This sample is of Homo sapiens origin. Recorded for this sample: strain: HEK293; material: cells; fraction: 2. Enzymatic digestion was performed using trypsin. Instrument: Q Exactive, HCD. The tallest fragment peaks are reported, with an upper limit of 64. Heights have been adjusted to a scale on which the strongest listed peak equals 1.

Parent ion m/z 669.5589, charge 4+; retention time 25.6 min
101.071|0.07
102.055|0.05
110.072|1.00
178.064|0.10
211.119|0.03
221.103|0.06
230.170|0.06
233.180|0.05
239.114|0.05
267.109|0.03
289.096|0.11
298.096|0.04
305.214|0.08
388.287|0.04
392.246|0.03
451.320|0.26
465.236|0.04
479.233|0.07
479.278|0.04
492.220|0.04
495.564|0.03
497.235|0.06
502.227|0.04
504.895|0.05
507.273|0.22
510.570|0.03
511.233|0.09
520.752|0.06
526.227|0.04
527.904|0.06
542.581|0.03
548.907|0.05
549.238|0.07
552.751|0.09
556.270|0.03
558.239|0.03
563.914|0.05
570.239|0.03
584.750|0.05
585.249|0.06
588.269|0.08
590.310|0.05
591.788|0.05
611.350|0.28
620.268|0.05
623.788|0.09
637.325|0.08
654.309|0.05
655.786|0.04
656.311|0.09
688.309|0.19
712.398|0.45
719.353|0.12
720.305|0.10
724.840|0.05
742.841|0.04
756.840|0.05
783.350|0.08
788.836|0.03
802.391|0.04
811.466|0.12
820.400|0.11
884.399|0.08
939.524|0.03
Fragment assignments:
y1+	451.320
y2+	611.350
y3+	712.398
y4+	811.466
y5+	939.524
b1+	392.246
b2+	507.273
b3+	654.309
b4+	783.350
b5+	884.399
b6++	511.233
b7++	584.750
b8++	620.268
b9++	655.786
b10++	720.305
b11++	788.836
b11+++	526.227
b3-CH4SO+	590.310
b4-CH4SO+	719.353
b5-CH4SO+	820.400
b6-H2O++	502.227
a2+	479.278
internal-TH-CO	211.119
internal-TH-H2O	221.103
internal-TH	239.114
internal-EH	267.109
internal-C[Carbamidomethyl]Q	289.096
internal-HC[Carbamidomethyl]	298.096
Q immonium	101.071
E immonium	102.055
H immonium	110.072
intact tag	305.214
b7++ 13C	585.249
Best match: [TMTpro]-SDM[Oxidation]ETHM[Oxidation]AAEHC[Carbamidomethyl]QVTC[Carbamidomethyl]K[TMTpro]
Certainty: 99%
Elemental formula: C95[13C]14H177N27[15N]4O38S4
Error: -1.5 ppm
Share of listed intensity explained: 68%
Backbone bonds with an ion: 16 of 16
Protein: TRAF-type zinc finger domain-containing protein 1 (TRAFD1, O14545)
Residues: 49-65
Organism: Homo sapiens
Neutral mass: 2674.206 Da
Stretches of unproven order: none